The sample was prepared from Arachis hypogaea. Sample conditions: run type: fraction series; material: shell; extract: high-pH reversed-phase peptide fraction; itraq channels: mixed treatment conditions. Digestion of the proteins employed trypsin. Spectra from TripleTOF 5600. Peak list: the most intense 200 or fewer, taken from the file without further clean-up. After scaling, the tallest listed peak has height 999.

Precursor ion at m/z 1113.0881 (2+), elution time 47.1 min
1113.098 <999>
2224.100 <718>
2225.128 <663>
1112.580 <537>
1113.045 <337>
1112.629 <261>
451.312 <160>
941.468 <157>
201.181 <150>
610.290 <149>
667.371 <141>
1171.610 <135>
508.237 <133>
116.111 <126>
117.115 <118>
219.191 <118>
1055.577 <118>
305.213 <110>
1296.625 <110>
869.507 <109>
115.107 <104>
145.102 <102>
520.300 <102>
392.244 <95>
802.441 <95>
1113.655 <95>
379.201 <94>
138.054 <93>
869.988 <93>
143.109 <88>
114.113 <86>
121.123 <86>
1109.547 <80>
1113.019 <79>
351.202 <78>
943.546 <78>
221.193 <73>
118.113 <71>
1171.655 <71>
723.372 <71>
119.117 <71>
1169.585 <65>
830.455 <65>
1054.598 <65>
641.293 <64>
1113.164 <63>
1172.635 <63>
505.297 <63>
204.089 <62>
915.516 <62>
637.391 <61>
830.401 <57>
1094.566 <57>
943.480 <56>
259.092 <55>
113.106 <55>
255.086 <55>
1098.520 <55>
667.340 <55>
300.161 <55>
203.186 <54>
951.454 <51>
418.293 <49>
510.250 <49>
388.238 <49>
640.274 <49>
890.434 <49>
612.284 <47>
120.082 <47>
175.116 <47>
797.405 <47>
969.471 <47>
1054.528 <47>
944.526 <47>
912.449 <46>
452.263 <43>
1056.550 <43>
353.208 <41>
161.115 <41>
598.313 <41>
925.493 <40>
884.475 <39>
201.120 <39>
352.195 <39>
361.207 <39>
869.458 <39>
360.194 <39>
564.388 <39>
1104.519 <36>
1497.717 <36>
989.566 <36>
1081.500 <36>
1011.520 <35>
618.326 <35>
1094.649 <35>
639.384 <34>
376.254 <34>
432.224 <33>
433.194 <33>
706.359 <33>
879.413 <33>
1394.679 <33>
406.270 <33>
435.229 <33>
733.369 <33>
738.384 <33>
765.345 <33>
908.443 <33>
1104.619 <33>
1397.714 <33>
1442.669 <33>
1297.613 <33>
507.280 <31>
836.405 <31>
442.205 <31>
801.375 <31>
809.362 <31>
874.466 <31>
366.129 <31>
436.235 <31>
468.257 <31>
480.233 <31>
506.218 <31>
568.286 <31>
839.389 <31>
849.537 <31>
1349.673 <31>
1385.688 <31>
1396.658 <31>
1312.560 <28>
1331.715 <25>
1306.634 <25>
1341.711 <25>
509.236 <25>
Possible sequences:
1) [iTRAQ8plex]-SQFYLLDIGSC[Carbamidomethyl]WK[iTRAQ8plex] | 90%
2) [iTRAQ8plex]-SQFYLIDIGSC[Carbamidomethyl]WK[iTRAQ8plex] | 5%
Leucine and isoleucine cannot be told apart here.
PTMs: an iTRAQ 8-plex tag on the N-terminus, carbamidomethylation on C11 and an iTRAQ 8-plex tag on K13
Calculated mass: 2224.1812 Da
Error: -8.8 ppm
Explained intensity: 31%
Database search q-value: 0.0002
Observed mass: 2224.162 Da
Stretches of unproven order: none
Fragment annotation (best match):
m/z 113.106: tag reporter
m/z 114.113: tag reporter
m/z 115.107: tag reporter
m/z 116.111: tag reporter
m/z 117.115: tag reporter
m/z 118.113: tag reporter
m/z 119.117: tag reporter
m/z 121.123: tag reporter
m/z 305.213: cleaved tag
m/z 392.244: b(1)
m/z 451.312: y(1)
m/z 520.300: b(2)
m/z 637.391: y(2)
m/z 639.384: a(3)
m/z 667.371: b(3)
m/z 797.405: y(3)
m/z 802.441: a(4)
m/z 830.455: b(4)
m/z 884.475: y(4)
m/z 908.443: y(12)-H2O++
m/z 915.516: a(5)
m/z 925.493: b(5)-H2O
m/z 941.468: y(5)
m/z 943.546: b(5)
m/z 1054.598: y(6)
m/z 1104.619: prec-NH3++
m/z 1113.098: prec++
m/z 1169.585: y(7)
m/z 1171.610: b(7)
m/z 1341.711: b(9)